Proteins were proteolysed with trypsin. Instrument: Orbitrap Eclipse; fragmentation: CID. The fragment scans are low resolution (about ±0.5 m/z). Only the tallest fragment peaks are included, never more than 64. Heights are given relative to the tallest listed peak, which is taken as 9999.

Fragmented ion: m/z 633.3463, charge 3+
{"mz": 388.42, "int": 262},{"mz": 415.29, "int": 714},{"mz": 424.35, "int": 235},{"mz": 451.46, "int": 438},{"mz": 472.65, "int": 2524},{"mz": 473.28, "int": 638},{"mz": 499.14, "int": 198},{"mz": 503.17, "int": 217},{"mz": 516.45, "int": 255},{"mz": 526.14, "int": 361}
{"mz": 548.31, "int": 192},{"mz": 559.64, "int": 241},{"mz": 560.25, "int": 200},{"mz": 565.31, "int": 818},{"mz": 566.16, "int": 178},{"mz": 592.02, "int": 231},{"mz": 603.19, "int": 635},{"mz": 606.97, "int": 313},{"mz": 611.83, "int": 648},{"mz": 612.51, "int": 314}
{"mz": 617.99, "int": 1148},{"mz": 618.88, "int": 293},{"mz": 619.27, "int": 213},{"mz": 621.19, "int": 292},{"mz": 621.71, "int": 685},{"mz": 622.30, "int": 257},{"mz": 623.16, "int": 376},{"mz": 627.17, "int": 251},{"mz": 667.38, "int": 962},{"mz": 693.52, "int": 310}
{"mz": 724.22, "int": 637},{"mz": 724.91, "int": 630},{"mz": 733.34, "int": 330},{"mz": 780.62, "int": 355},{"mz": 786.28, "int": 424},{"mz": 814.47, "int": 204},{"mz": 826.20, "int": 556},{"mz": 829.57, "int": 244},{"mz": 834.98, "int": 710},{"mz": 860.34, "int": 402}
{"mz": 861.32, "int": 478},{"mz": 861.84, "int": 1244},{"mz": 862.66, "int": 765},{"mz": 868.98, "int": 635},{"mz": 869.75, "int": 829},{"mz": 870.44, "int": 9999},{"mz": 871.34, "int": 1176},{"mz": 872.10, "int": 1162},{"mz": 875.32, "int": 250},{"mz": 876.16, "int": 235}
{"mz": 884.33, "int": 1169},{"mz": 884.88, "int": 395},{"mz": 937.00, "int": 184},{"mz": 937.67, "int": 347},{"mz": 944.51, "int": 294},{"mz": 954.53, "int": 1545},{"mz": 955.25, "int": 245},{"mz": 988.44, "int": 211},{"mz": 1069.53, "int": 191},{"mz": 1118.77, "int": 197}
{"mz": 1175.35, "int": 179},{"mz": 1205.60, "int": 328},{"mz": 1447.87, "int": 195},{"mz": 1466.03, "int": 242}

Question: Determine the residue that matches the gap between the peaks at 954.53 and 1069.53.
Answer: It works out to 115.00, which fits aspartate (D) (residue mass 115.03).

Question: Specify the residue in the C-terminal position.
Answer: K = lysine.

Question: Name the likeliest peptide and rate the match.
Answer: (tmtpro)-RPAAEDSSSQNK(tmtpro)
Match confidence: 99%
Other candidates: none

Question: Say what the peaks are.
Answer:
451.46: y1
565.31: y2
693.52: y3
780.62: y4
954.53: y6
1069.53: y7
829.57: b5
415.29: b5(2+)
944.51: b6
472.65: b6(2+)
516.45: b7(2+)
1205.60: b9
667.38: b10(2+)
566.16: y2 M+1

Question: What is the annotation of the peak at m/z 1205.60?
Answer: It is b9 at m/z 1205.60: the first 9 residues (RPAAEDSSS), charge 1+.

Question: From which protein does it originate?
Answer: Cyclin-dependent kinase inhibitor 1B (Cdkn1b, P46414), residues 154 to 165.